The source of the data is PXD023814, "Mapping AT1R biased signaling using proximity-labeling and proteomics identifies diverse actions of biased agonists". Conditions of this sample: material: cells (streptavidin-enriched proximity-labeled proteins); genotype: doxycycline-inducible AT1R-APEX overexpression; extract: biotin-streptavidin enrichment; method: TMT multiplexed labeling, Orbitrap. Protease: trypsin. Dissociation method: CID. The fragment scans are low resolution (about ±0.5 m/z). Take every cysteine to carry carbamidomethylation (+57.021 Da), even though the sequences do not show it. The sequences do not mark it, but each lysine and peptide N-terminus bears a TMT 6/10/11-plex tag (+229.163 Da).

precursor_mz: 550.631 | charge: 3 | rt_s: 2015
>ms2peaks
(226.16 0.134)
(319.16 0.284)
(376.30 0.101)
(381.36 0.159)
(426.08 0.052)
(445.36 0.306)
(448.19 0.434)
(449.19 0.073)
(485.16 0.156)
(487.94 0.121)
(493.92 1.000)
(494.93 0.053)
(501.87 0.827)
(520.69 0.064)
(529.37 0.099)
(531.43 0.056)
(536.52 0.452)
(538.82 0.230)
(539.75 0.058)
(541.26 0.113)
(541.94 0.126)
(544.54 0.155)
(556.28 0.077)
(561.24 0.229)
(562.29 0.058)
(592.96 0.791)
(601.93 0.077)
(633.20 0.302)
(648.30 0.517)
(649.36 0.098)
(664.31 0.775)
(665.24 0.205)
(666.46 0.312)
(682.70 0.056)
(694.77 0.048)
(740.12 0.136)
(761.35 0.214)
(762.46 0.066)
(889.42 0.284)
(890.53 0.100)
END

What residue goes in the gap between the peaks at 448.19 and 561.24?
gap=113.05; residue=leucine or isoleucine (L/I); residue mass=113.08

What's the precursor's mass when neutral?
1648.871 Da; that is (m/z − 1.00728) times 3.

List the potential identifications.
EAYAPQISLEGSR - 99%

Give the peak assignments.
{"y3": 319.16, "y7²⁺": 381.36, "y8²⁺ or b6²⁺": 445.36, "y4": 448.19, "y4 13C": 449.19, "y9²⁺": 493.92, "b7²⁺": 501.87, "y10²⁺": 529.37, "b8-H2O²⁺": 536.52, "precursor-H2O³⁺": 544.54, "y5": 561.24, "y5 13C": 562.29, "b9-H2O²⁺": 592.96, "y6": 648.30, "y6 13C": 649.36, "b4": 664.31, "b4 13C": 665.24, "b10²⁺": 666.46, "b11²⁺": 694.77, "y7 or b5": 761.35, "y8 or b6": 889.42}

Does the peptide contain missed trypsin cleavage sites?
No missed sites.

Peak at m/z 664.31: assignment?
It is b4 at m/z 664.31: the first 4 residues (EAYA), charge 1+.